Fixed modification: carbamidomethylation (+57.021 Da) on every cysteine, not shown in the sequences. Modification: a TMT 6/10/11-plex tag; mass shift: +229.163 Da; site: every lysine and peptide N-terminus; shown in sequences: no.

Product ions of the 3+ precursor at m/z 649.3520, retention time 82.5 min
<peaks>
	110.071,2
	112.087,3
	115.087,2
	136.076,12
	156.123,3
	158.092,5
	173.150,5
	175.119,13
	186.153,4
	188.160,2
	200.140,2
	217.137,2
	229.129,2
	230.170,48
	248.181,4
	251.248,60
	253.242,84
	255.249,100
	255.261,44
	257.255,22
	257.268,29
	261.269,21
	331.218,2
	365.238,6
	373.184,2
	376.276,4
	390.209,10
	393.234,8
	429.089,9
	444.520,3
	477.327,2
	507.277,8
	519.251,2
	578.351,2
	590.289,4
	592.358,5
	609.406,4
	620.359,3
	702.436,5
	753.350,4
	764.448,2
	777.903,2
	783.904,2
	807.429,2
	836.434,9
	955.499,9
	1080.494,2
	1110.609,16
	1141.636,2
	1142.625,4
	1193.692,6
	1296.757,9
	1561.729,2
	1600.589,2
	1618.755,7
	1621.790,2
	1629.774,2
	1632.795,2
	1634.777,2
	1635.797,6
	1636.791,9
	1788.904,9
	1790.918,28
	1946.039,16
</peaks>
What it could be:
1. YNLTDKYAEGSAR (99%)
Molecular formula: C80[13C]8H138N20[15N]2O27
Monoisotopic mass: 1945.0311 Da
Matched intensity: 26%
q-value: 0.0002
Observed mass: 1945.034 Da
Order not fixed by the main ion series: T4-D5, S11-A12
What each peak is: 230.170 -> tag ion; 1946.039 -> p; 1110.609 -> y8; 175.119 -> y1; 136.076 -> Imm-Y; 390.209 -> y4; 836.434 -> b5; 393.234 -> b1; 507.277 -> b2; 1193.692 -> b6; 365.238 -> a1; 158.092 -> y1-NH3; 753.350 -> y7; 590.289 -> y6; 620.359 -> b3; 112.087 -> Imm-R-NH3; 519.251 -> y5; 373.184 -> y4-NH3; 807.429 -> b10++; 229.129 -> y2-NH3

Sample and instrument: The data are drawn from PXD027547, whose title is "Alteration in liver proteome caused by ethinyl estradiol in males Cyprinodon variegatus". The biological material was derived from Cyprinodon variegatus. Experimental condition: run type: fraction series; material: liver; sex: male; TMT mix: 5 ethinyl estradiol 100 ng/L pools and 5 solvent control (DMSO) pools; time: 7 days exposure. Proteins were proteolysed with trypsin. Source instrument: LTQ Orbitrap Elite.